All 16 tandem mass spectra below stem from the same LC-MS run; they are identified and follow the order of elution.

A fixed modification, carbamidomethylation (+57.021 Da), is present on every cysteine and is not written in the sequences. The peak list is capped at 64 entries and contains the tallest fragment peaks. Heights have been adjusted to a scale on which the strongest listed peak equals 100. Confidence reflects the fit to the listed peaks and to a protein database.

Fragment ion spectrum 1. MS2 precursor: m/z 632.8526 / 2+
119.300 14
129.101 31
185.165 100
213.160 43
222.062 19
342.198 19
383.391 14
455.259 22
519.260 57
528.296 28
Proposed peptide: LVELYKPQM[Oxidation]K, 90%
Modified residues: oxidation on M9; Theoretical neutral mass: 1263.6897 Da; Intensity explained: 78%; Backbone bonds with an ion: 3 of 9; Species: Streptococcus pneumoniae; Neutral mass: 1263.691 Da
Ions assigned: 129.101 is y1-H2O; 185.165 is a2; 213.160 is b2; 342.198 is b3; 455.259 is y4-CH4SO; 519.260 is y4

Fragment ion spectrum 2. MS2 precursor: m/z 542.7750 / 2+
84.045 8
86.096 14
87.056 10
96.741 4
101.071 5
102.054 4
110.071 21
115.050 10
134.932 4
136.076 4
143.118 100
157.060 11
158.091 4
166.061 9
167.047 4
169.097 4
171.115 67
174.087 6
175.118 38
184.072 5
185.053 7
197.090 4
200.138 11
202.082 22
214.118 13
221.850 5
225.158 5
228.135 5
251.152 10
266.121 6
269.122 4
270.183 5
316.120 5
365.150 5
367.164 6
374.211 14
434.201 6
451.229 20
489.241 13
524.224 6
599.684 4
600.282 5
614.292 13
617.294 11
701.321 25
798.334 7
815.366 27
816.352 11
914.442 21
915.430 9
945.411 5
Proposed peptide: AVVNSYFER, 99%
Modified residues: none; Theoretical neutral mass: 1083.5349 Da; Intensity explained: 65%; Backbone bonds with an ion: 6 of 8; Species: Streptococcus pneumoniae; Neutral mass: 1083.535 Da
Ions assigned: 84.045 is imm E-H2O; 87.056 is imm N; 102.054 is imm E; 136.076 is imm Y; 143.118 is a2; 158.091 is y1-NH3; 171.115 is b2; 174.087 is internal NS-CO; 175.118 is y1; 184.072 is internal NS-H2O; 202.082 is internal NS; 214.118 is internal VN; 270.183 is b3; 434.201 is y3-NH3; 451.229 is y3; 614.292 is y4; 617.294 is b6-NH3; 701.321 is y5; 798.334 is y6-NH3; 815.366 is y6; 914.442 is y7

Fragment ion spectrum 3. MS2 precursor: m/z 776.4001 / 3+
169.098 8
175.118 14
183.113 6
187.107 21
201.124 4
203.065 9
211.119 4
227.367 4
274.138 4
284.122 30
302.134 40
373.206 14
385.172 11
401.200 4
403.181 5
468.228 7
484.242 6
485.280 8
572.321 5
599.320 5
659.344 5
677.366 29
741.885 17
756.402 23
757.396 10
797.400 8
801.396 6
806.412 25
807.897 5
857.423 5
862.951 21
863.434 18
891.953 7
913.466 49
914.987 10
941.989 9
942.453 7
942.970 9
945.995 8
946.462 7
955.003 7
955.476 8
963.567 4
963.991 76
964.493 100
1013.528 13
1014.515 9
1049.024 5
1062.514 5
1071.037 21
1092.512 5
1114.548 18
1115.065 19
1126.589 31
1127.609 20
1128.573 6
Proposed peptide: VSDVTTLEEARPATTPSSPNVR, 99%
Modified residues: none; Theoretical neutral mass: 2326.1765 Da; Intensity explained: 76%; Backbone bonds with an ion: 15 of 21; Species: Streptococcus pneumoniae; Neutral mass: 2326.178 Da
Ions assigned: 169.098 is b2-H2O; 175.118 is y1; 183.113 is internal VT-H2O; 187.107 is b2; 201.124 is internal VT; 203.065 is internal SD; 274.138 is a3; 284.122 is b3-H2O; 302.134 is b3; 373.206 is a4; 401.200 is b4; 403.181 is internal SDVT; 484.242 is b5-H2O; 485.280 is y4; 572.321 is y5; 659.344 is y6; 677.366 is y13^2; 741.885 is y14^2; 756.402 is y7; 797.400 is y15-H2O^2; 806.412 is y15^2; 862.951 is y16^2; 913.466 is y17^2; 955.003 is y18-H2O^2; 955.476 is y18-NH3^2; 963.991 is y18^2; 964.493 is y18^2+i; 1013.528 is y19^2; 1062.514 is y20-NH3^2; 1071.037 is y20^2; 1114.548 is y21^2; 1126.589 is y11

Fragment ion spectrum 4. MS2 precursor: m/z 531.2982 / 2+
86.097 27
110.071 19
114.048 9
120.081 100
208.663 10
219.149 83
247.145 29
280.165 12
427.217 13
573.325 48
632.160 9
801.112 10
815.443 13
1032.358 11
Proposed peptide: FVLEPSIEK, 90%
Modified residues: none; Theoretical neutral mass: 1060.5805 Da; Intensity explained: 80%; Backbone bonds with an ion: 2 of 8; Species: Streptococcus pneumoniae; Neutral mass: 1060.582 Da
Ions assigned: 86.097 is imm L/I; 120.081 is imm F; 219.149 is a2; 247.145 is b2; 427.217 is internal LEPS; 573.325 is y5; 815.443 is y7

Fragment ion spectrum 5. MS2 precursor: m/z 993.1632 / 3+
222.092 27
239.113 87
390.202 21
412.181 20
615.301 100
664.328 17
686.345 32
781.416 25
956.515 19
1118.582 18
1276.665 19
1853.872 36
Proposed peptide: THASTIAVM[Oxidation]PVPHDEVSAYGVIAPQGEGK, 90%
Modified residues: oxidation on M9; Theoretical neutral mass: 2976.4651 Da; Intensity explained: 85%; Backbone bonds with an ion: 8 of 28; Species: Streptococcus pneumoniae; Neutral mass: 2976.468 Da
Ions assigned: 239.113 is b2; 390.202 is y4; 412.181 is internal PQGE; 615.301 is y6; 686.345 is y7; 781.416 is b8; 1118.582 is y11; 1276.665 is y13; 1853.872 is y18

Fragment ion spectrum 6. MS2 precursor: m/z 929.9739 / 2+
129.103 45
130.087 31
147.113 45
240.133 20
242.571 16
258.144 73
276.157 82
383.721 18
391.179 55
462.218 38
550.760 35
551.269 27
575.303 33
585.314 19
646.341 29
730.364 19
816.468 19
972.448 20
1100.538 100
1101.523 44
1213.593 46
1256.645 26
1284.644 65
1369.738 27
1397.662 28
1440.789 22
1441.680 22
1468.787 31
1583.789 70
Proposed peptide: DLSREELQEIALADEK, 90%
Modified residues: none; Theoretical neutral mass: 1857.9320 Da; Intensity explained: 73%; Backbone bonds with an ion: 7 of 15; Species: Streptococcus pneumoniae; Neutral mass: 1857.933 Da
Ions assigned: 129.103 is y1-H2O; 130.087 is y1-NH3; 147.113 is y1; 258.144 is y2-H2O; 276.157 is y2; 391.179 is y3; 462.218 is y4; 550.760 is b9^2; 575.303 is y5; 646.341 is y6; 1100.538 is b9; 1213.593 is b10; 1256.645 is a11; 1284.644 is b11; 1468.787 is b13; 1583.789 is b14

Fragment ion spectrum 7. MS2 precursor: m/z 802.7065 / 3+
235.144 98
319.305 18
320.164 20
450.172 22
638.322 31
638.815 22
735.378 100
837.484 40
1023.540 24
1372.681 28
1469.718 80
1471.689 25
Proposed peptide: VYGEDGGQMPPHDADALTTYIR, 90%
Modified residues: none; Theoretical neutral mass: 2405.0958 Da; Intensity explained: 83%; Backbone bonds with an ion: 6 of 21; Species: Streptococcus pneumoniae; Neutral mass: 2405.098 Da
Ions assigned: 235.144 is a2; 320.164 is b3; 638.322 is y11^2; 735.378 is y13^2; 837.484 is y7; 1023.540 is y9; 1372.681 is y12; 1469.718 is y13

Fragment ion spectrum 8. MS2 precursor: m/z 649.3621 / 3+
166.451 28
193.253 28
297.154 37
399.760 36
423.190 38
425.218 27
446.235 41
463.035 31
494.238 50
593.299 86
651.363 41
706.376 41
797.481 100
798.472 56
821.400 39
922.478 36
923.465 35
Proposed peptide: AVGHEVIDTLNPAQQIIK, 90%
Modified residues: none; Theoretical neutral mass: 1945.0633 Da; Intensity explained: 52%; Backbone bonds with an ion: 6 of 17; Species: Streptococcus pneumoniae; Neutral mass: 1945.064 Da
Ions assigned: 297.154 is b6^2; 494.238 is b5; 593.299 is b6; 706.376 is b7; 797.481 is y7; 821.400 is b8; 922.478 is b9

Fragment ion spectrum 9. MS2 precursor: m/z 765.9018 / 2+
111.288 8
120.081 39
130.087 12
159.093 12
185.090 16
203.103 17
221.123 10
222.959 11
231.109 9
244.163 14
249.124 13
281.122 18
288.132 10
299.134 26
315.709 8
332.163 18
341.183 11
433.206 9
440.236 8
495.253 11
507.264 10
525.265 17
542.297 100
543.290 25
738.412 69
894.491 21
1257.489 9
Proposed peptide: TTFTWGVPVPSNPK, 90%
Modified residues: none; Theoretical neutral mass: 1529.7878 Da; Intensity explained: 81%; Backbone bonds with an ion: 5 of 13; Species: Streptococcus pneumoniae; Neutral mass: 1529.789 Da
Ions assigned: 120.081 is imm F; 130.087 is y1-NH3; 159.093 is imm W; 185.090 is b2-H2O; 203.103 is b2; 244.163 is y2; 249.124 is internal TF; 281.122 is internal PSN-H2O; 288.132 is internal TW; 299.134 is internal PSN; 332.163 is b3-H2O; 341.183 is y3-NH3; 433.206 is b4-H2O; 495.253 is internal PVPSN; 525.265 is y5-NH3; 542.297 is y5; 738.412 is y7; 894.491 is y9

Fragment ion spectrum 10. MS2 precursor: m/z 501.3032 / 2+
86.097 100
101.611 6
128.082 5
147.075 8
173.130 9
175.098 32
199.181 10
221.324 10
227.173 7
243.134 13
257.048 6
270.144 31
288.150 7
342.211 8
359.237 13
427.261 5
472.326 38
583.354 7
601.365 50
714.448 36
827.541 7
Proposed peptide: SSILEIALR, 99%
Modified residues: none; Theoretical neutral mass: 1000.5917 Da; Intensity explained: 76%; Backbone bonds with an ion: 5 of 8; Species: Streptococcus pneumoniae; Neutral mass: 1000.592 Da
Ions assigned: 86.097 is imm L/I; 147.075 is a2; 243.134 is internal LE; 270.144 is b3-H2O; 342.211 is y3-NH3; 359.237 is y3; 472.326 is y4; 583.354 is y5-H2O; 601.365 is y5; 714.448 is y6; 827.541 is y7

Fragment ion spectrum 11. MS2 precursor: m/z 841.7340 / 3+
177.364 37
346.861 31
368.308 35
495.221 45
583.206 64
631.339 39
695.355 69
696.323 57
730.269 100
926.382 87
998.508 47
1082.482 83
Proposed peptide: HSNDEFPVVGIAGDSGFVSINM[Oxidation]SK, 90%
Modified residues: oxidation on M22; Theoretical neutral mass: 2522.1748 Da; Intensity explained: 67%; Backbone bonds with an ion: 6 of 23; Species: Streptococcus pneumoniae; Neutral mass: 2522.180 Da
Ions assigned: 495.221 is y4; 583.206 is b5; 631.339 is y6-CH4SO; 730.269 is b6; 926.382 is b8; 998.508 is y9; 1082.482 is b10

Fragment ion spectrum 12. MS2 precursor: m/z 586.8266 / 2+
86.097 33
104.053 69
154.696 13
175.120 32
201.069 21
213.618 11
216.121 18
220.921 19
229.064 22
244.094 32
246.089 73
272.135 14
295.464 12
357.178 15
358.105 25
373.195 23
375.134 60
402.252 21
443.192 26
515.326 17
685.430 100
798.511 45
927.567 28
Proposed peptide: MNELVALLNR, 99%
Modified residues: none; Theoretical neutral mass: 1171.6383 Da; Intensity explained: 80%; Backbone bonds with an ion: 6 of 9; Species: Streptococcus pneumoniae; Neutral mass: 1171.639 Da
Ions assigned: 86.097 is imm L/I; 104.053 is imm M; 175.120 is y1; 229.064 is b2-NH3; 244.094 is internal NE; 246.089 is b2; 272.135 is y2-NH3; 357.178 is internal NEL; 358.105 is b3-NH3; 375.134 is b3; 402.252 is y3; 515.326 is y4; 685.430 is y6; 798.511 is y7; 927.567 is y8

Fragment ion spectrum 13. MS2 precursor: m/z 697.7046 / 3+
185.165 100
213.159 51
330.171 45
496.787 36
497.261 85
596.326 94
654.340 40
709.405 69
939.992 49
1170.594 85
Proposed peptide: VLTDLIEHGQEFIVAHGGR, 90%
Modified residues: none; Theoretical neutral mass: 2090.0909 Da; Intensity explained: 88%; Backbone bonds with an ion: 6 of 18; Species: Streptococcus pneumoniae; Neutral mass: 2090.092 Da
Ions assigned: 185.165 is a2; 213.159 is b2; 497.261 is y5; 596.326 is y6; 654.340 is y12^2; 709.405 is y7; 939.992 is y17^2; 1170.594 is y11

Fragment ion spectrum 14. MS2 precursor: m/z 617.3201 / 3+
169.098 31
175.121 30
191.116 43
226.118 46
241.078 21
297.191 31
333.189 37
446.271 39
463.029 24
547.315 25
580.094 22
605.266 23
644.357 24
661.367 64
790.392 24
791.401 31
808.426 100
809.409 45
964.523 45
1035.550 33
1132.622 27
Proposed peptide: AFEEAGIPAGVFNTITGR, 99%
Modified residues: none; Theoretical neutral mass: 1848.9370 Da; Intensity explained: 75%; Backbone bonds with an ion: 10 of 17; Species: Streptococcus pneumoniae; Neutral mass: 1848.938 Da
Ions assigned: 169.098 is internal PA; 175.121 is y1; 191.116 is a2; 226.118 is internal PAG; 333.189 is y3; 446.271 is y4; 547.315 is y5; 605.266 is b6; 661.367 is y6; 791.401 is y7-NH3; 808.426 is y7; 964.523 is y9; 1035.550 is y10; 1132.622 is y11

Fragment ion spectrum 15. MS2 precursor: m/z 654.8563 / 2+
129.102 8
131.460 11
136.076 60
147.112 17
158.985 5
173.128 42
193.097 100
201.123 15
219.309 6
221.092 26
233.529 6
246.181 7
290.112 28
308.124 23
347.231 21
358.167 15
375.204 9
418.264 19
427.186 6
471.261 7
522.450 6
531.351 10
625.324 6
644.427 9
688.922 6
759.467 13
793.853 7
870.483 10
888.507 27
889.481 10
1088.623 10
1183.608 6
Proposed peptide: GYSLEDLLATVK, 99%
Modified residues: none; Theoretical neutral mass: 1307.6973 Da; Intensity explained: 81%; Backbone bonds with an ion: 10 of 11; Neutral mass: 1307.698 Da
Ions assigned: 129.102 is y1-H2O; 136.076 is imm Y; 147.112 is y1; 173.128 is internal SL-CO; 193.097 is a2; 201.123 is internal SL; 221.092 is b2; 246.181 is y2; 290.112 is b3-H2O; 308.124 is b3; 347.231 is y3; 418.264 is y4; 531.351 is y5; 644.427 is y6; 759.467 is y7; 870.483 is y8-H2O; 888.507 is y8; 1088.623 is y10

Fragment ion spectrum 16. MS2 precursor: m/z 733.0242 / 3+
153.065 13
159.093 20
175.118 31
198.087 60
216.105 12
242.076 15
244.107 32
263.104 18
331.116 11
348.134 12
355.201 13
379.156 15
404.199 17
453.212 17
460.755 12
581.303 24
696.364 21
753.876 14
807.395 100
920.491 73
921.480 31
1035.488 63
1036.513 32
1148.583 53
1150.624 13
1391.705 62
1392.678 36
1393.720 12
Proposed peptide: GTGAGSDFLGWLDLPEKYDR, 90%
Modified residues: none; Theoretical neutral mass: 2196.0487 Da; Intensity explained: 64%; Backbone bonds with an ion: 7 of 19; Species: Streptococcus pneumoniae; Neutral mass: 2196.051 Da
Ions assigned: 159.093 is imm W; 175.118 is y1; 198.087 is b3-H2O; 244.107 is internal GW; 263.104 is internal DF; 404.199 is y6^2; 453.212 is y3; 581.303 is y4; 696.364 is y11^2; 807.395 is y6; 920.491 is y7; 1148.583 is y9; 1391.705 is y11

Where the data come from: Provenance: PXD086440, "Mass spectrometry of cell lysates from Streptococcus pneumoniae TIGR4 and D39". Organisms in this study: Streptococcus pneumoniae TIGR4 and Streptococcus pneumoniae D39. Recorded for this sample: strain: D39; genotype: wild type; material: cell lysate; extract: size-exclusion fractions 4-5, >10 kDa, SDS-PAGE band. Cleaved with trypsin. Spectra from Q Exactive HF.